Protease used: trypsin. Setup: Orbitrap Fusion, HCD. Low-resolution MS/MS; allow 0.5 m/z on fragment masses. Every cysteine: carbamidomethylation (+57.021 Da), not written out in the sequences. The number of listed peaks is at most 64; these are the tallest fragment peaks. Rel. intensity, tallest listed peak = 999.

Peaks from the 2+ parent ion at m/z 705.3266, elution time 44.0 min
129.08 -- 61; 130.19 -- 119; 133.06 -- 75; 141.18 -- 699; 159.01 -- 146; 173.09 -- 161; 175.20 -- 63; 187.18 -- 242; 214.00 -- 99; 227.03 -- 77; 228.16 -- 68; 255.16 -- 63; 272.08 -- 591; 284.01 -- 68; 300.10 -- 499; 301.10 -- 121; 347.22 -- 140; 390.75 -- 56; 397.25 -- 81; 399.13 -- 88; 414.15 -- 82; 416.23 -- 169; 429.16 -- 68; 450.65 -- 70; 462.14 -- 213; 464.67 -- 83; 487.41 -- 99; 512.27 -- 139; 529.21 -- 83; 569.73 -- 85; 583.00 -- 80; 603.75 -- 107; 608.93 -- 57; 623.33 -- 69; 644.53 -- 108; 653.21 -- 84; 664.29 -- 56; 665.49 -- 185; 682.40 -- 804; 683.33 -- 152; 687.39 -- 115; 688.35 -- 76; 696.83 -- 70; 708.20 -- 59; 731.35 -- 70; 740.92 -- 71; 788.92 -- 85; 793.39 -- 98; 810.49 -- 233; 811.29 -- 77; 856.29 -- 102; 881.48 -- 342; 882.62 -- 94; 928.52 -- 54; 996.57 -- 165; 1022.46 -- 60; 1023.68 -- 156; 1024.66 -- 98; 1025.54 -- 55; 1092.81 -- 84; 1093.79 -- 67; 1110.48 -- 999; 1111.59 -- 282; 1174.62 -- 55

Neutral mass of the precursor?
The neutral mass is 1408.639 Da, from (m/z − 1.00728) × 2.

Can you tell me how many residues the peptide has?
Its length is 12 residues.

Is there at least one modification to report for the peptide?
No reportable modification.

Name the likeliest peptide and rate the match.
LWNDAQGYDATR
Confidence: 99%

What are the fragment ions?
159.01	imm W
175.20	y1
272.08	a2
300.10	b2
347.22	y3
397.25	b3-NH3
414.15	b3
462.14	y4
512.27	b4-NH3
529.21	b4
664.29	y6-H2O
682.40	y6
683.33	y6 isotope
793.39	y7-NH3
810.49	y7
811.29	y7 isotope
881.48	y8
882.62	y8 isotope
996.57	y9
1110.48	y10
1111.59	y10 isotope

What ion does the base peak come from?
m/z 1110.48: y10, the last 10 residues (NDAQGYDATR), charge 1+.

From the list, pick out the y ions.
y1, y3, y4, y6, y7, y8, y9 and y10.